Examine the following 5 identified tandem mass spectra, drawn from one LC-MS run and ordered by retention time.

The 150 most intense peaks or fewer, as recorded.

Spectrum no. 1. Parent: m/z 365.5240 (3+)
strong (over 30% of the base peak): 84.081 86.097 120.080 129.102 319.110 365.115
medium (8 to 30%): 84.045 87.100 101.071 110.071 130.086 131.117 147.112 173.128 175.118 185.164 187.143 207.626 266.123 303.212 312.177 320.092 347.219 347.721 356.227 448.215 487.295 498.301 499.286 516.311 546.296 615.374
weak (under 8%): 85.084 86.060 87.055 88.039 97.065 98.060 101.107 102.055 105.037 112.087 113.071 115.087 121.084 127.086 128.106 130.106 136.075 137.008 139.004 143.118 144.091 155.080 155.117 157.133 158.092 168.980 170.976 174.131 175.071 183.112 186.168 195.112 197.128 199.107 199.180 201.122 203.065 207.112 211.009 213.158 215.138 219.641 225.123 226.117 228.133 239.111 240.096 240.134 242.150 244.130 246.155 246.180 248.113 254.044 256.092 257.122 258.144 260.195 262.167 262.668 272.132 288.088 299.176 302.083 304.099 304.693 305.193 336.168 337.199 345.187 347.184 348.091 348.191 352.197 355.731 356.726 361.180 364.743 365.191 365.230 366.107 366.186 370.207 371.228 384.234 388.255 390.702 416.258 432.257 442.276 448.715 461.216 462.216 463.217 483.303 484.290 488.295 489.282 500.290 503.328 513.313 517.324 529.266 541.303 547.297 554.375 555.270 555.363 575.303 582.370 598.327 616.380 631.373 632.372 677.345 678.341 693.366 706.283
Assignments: 84.081 imm(K-17), 120.080 imm(F), 175.118 y1, 84.045 imm(E-18), 448.215 y7^2, 546.296 y4, 303.212 y2, 207.626 y3-18^2, 102.055 imm(E), 390.702 y6^2, 432.257 y3, 693.366 y5, 529.266 y4-17, 448.715 y7^2+i, 87.055 imm(N), 112.087 imm(R-17), 88.039 imm(D), 347.184 y5^2, 158.092 y1-17, 183.112 b2-17, 85.084 imm(K-17)+i, 547.297 y4+i, 121.084 imm(F)+i, 101.107 imm(K)
Putative peptide: AKDSFNEKR
Probability: 0.90
Competing matches: none
Precursor error: -1.3 ppm
Intensity explained: 20%
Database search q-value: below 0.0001
Order not shown by the fragments: A1-K2

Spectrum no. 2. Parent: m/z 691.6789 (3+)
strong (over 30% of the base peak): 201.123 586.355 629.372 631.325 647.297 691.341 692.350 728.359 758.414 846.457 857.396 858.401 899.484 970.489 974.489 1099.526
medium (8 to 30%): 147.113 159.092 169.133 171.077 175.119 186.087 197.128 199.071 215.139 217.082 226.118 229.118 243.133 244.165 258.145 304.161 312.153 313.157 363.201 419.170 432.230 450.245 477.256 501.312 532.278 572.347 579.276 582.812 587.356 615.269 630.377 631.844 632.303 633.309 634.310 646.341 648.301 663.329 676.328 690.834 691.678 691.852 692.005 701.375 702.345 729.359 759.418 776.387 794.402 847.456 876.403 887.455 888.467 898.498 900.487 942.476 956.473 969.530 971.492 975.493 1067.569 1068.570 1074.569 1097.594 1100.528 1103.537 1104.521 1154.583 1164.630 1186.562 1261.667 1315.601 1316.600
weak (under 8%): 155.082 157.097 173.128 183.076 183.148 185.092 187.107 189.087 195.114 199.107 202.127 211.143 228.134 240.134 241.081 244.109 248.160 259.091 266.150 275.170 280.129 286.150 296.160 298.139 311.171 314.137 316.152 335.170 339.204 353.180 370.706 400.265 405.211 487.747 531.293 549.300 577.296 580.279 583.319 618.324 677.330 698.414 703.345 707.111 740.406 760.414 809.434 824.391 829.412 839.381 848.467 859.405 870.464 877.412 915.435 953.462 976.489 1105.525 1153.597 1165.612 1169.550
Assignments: 857.396 b7, 629.372 y6, 758.414 y7, 970.489 b8, 858.401 b7+i, 974.489 y9, 728.359 b6, 1099.526 b9, 759.418 y7+i, 887.455 y8, 971.492 b8+i, 615.269 b5, 975.493 y9+i, 1103.537 y10, 147.113 y1, 630.377 y6+i, 691.678 precursor^3, 1100.528 b9+i, 729.359 b6+i, 244.165 y2, 501.312 y4, 572.347 y5, 794.402 y14^2, 1316.600 b11+i, 956.473 y9-18, 1186.562 b10, 1315.601 b11, 370.706 y7-18^2, 487.747 y9^2, 859.405 b7+2i, 915.435 b16^2, 740.406 y7-18, 839.381 b7-18, 953.462 b8-17, 1169.550 b10-17, 286.150 b2, 976.489 y9+2i, 400.265 y3
Putative peptide: ERAEELELESEEGATRPK
Probability: 0.90
Competing matches: none
Precursor error: +6.1 ppm
Intensity explained: 38%
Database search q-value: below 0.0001
Order not shown by the fragments: E1-R2, A3-E4

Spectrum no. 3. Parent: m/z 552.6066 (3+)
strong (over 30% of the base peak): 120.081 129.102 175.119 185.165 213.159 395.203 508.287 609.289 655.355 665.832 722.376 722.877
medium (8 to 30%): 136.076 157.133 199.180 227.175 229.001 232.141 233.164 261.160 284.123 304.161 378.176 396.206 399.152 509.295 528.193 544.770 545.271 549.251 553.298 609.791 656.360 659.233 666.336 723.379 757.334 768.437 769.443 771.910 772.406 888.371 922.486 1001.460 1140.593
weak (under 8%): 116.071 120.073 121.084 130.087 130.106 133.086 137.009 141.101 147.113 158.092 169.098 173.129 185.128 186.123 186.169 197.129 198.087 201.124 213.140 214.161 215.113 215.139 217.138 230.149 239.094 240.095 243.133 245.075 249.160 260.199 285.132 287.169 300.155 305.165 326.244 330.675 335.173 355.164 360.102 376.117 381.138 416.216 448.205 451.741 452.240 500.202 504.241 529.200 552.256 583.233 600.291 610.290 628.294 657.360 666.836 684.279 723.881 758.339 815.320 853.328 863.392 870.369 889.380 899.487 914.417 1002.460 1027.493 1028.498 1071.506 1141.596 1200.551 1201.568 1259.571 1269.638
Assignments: 655.355 y5, 508.287 y4, 395.203 y3, 120.081 imm(F), 175.119 y1, 656.360 y5+i, 768.437 y6, 528.193 int(PADDE), 888.371 b8, 757.334 b7, 399.152 int(PADD), 659.233 int(PADDEM), 378.176 y3-17, 136.076 imm(Y), 509.295 y4+i, 232.141 y2, 396.206 y3+i, 284.123 int(PAD), 1001.460 b9, 769.443 y6+i, 215.113 y2-17, 158.092 y1-17, 899.487 y7, 889.380 b8+i, 1002.460 b9+i, 230.149 b2, 657.360 y5+2i, 758.339 b7+i, 870.369 b8-18, 628.294 b6, 121.084 imm(F)+i, 376.117 int(DEM), 360.102 int(DDE), 529.200 int(PADDE)+i
Putative peptide: TKPADDEMLFIYGR
Probability: 0.99
Competing matches: none
Precursor error: -2.7 ppm
Intensity explained: 40%
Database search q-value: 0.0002
Order not shown by the fragments: T1-K2, P3-D6

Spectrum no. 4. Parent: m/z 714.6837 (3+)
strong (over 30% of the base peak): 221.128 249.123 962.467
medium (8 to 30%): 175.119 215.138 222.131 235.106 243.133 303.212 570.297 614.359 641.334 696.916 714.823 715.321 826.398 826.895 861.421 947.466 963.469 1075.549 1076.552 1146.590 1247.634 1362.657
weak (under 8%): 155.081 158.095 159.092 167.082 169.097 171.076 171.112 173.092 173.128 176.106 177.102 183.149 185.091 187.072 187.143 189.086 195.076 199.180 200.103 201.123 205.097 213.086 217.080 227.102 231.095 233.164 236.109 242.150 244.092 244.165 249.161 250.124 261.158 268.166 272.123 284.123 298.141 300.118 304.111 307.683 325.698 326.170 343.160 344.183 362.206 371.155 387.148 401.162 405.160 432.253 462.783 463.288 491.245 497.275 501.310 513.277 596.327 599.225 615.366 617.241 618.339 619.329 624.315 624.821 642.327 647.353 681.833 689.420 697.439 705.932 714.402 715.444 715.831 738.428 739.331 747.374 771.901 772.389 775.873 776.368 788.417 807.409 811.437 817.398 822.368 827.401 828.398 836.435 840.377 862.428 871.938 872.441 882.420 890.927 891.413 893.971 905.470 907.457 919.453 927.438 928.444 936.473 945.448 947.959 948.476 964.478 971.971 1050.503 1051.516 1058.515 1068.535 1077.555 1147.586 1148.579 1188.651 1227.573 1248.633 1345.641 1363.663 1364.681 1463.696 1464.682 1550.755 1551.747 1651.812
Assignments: 221.128 a2, 249.123 b2, 962.467 y7, 1075.549 y8, 963.469 y7+i, 1146.590 y9, 243.133 int(LE), 175.119 y1, 215.138 int(IT), 1247.634 y10, 861.421 y6, 222.131 a2+i, 826.398 y14^2, 826.895 y14^2+i, 1076.552 y8+i, 303.212 y2, 947.466 y16^2, 1362.657 y11, 890.927 y15^2, 618.339 y4, 171.076 int(TS-18), 1147.586 y9+i, 1248.633 y10+i, 1363.663 y11+i, 233.164 int(FL-28), 964.478 y7+2i, 405.160 int(TSTD), 945.448 y7-17, 362.206 b3, 432.253 y3, 624.315 y10^2, 947.959 y16^2+i, 155.081 int(TA-18), 775.873 y13^2, 250.124 b2+i, 827.401 y14^2+2i, 1551.747 y13+i, 189.086 int(TS), 1550.755 y13, 882.420 y15-17^2, 1463.696 y12, 817.398 y14-18^2, 159.092 imm(W), 776.368 y13^2+i, 344.183 int(LET), 213.086 int(ET-18), 1077.555 y8+2i, 1651.812 y14, 747.374 y5, 244.092 int(NE), 173.092 int(TA), 624.821 y10^2+i, 261.158 int(FL), 1345.641 y11-17, 1058.515 y8-17, 862.428 y6+i, 231.095 int(ET), 681.833 y11^2, 491.245 b4, 217.080 int(TD), 158.095 y1-17, 326.170 int(LET-18), 187.143 int(IT-28), 304.111 int(STD)
Putative peptide: TFLETSTDTAITNEWEKR
Probability: 0.99
Competing matches: none
Precursor error: +0.7 ppm
Intensity explained: 67%
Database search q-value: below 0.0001
Order not shown by the fragments: T1-F2

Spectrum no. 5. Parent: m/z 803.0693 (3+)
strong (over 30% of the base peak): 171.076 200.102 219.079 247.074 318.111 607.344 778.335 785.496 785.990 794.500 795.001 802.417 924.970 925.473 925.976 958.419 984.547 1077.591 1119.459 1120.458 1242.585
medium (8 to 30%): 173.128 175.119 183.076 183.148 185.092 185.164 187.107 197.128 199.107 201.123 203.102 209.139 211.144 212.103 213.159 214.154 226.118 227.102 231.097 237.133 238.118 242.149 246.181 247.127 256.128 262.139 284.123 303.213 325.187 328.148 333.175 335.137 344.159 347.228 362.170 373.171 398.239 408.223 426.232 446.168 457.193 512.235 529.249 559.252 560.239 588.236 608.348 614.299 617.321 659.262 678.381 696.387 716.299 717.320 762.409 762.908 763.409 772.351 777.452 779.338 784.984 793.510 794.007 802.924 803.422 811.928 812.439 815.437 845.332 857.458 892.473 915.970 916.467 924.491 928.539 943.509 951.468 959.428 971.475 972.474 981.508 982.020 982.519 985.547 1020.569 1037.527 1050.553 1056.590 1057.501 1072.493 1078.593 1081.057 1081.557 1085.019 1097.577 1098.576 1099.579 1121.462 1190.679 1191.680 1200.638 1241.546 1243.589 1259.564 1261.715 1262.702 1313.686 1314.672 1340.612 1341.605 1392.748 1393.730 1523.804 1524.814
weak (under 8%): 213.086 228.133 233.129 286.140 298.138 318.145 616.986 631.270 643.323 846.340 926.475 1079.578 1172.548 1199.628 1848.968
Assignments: 924.970 y17^2, 925.473 y17^2+i, 219.079 a2, 247.074 b2, 607.344 y5, 1077.591 y10, 318.111 b3, 925.976 y17^2+2i, 1190.679 y11, 446.168 b4, 981.508 y18^2, 1078.593 y10+i, 811.928 y15^2, 1261.715 y12, 892.473 y8, 457.193 int(PETE), 678.381 y6, 608.348 y5+i, 1191.680 y11+i, 328.148 int(PET), 1392.748 y13, 246.181 y2, 559.252 b5, 242.149 int(ALG), 347.228 y3, 588.236 int(PETEM), 362.170 int(PYT), 344.159 int(PYT-18), 1081.057 y20^2, 915.970 y17-18^2, 1081.557 y20^2+i, 1020.569 y9, 1072.493 b20-18^2, 777.452 y7, 916.467 y17-18^2+i, 286.140 int(DVA), 926.475 y17^2+3i
Putative peptide: DMAQLPETEMALGKDVAPYTVK
Probability: 0.99
Competing matches: none
Precursor error: +2.1 ppm
Intensity explained: 36%
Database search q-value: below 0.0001
Order not shown by the fragments: D1-M2, P6-E7, T8-E9, P18-Y19, V21-K22

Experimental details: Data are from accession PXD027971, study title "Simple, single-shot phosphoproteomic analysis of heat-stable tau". Species listed for the study: Macaca mulatta and Rattus norvegicus. The study develops an antibody-free, single-shot LC-MS/MS method to profile phosphorylation across the whole heat-stable tau protein, first in young versus aged rat frontal cortex and then in rhesus macaque prefrontal cortex. Macaques of different ages, young (<18 years) and aged (>18 years), including an aged animal with known low tau phosphorylation, were analysed. Each sample was run as total lysate and after TiO2 phosphopeptide enrichment, using either DTT or TCEP reduction. Heat-stable (boiled, high salt, beta-mercaptoethanol) brain lysate; DTT or TCEP reduction, iodoacetamide alkylation, trypsin digestion, C18 desalting; total or TiO2-enriched phosphopeptides; nanoAcquity C18 140 min gradient, Q Exactive Plus, top-20 DDA HCD. Conditions of this sample: material: dorsolateral prefrontal cortex; time: 19.5 years of age; age group: aged, low tau phosphorylation; extract: heat-stable fraction, total lysate (unenriched). The enzyme used for digestion was trypsin.